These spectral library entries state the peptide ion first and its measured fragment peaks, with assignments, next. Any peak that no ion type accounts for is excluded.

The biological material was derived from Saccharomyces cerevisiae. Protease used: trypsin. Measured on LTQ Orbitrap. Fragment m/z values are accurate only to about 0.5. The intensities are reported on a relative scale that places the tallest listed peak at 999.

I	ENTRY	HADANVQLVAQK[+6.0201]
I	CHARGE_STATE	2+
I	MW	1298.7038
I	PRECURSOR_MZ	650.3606
mz 209.2 intensity 143 (b2)
mz 306.2 intensity 138 (b3-18)
mz 509.4 intensity 69 (b5)
mz 608.4 intensity 167 (b6)
mz 641.2 intensity 999 (prec-18^2)
mz 692.5 intensity 85 (y6)
mz 736.5 intensity 124 (b7)
mz 791.8 intensity 69 (y7)
mz 905.6 intensity 185 (y8)
mz 976.6 intensity 254 (y9)
mz 1091.6 intensity 717 (y10)
mz 1092.7 intensity 89 (y10 iso1)
mz 1162.8 intensity 230 (y11)
//
Estimated probability: 0.99

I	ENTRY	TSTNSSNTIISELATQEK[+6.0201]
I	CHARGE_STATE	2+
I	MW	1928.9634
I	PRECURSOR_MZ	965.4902
mz 695.6 intensity 223 (y6)
mz 793.3 intensity 143 (b8)
mz 824.5 intensity 192 (y7)
mz 862.6 intensity 259 (y16-18^2)
mz 871.5 intensity 339 (y16^2)
mz 888.5 intensity 159 (b9-18)
mz 889.5 intensity 183 (b9-17)
mz 906.6 intensity 166 (b9)
mz 911.5 intensity 999 (y8)
mz 1001.6 intensity 142 (b10-18)
mz 1002.6 intensity 148 (b10-17)
mz 1019.4 intensity 185 (b10)
mz 1024.7 intensity 937 (y9)
mz 1137.8 intensity 306 (y10)
mz 1238.7 intensity 190 (y11)
mz 1352.8 intensity 158 (y12)
mz 1439.7 intensity 165 (y13)
mz 1526.6 intensity 174 (y14)
//
Estimated probability: 0.99